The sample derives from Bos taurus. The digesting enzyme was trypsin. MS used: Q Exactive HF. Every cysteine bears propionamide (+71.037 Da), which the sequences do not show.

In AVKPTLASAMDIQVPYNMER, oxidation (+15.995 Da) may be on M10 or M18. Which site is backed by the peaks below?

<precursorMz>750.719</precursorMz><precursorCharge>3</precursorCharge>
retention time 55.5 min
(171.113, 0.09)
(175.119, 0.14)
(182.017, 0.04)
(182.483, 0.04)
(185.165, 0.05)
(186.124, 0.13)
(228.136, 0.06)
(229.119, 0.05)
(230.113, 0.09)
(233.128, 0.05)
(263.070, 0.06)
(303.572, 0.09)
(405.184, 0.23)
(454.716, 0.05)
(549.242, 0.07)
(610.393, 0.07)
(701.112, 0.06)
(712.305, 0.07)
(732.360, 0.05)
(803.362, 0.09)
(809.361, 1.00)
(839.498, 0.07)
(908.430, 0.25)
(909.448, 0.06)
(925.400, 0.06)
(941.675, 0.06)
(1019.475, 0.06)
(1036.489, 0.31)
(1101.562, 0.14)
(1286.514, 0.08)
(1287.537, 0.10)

Ion evidence (y6 at 809.361, y7 at 908.430 and y8 at 1036.489) fits M10, not M18. The modification resides on M10; written in full, AVKPTLASAM[+15.9949]DIQVPYNMER.

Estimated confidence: highly likely, 90%
Peak identities: 809.361: y6; 1036.489: y8; 908.430: y7; 405.184: y6^2+; 175.119: y1; 1101.562: b11; 171.113: b2; 230.113: internal ASA; 712.305: y5; 610.393: b6; 839.498: b9; 549.242: y4; 263.070: internal M[+15.9949]D; 228.136: internal QV; 454.716: y7^2+; 229.119: internal DI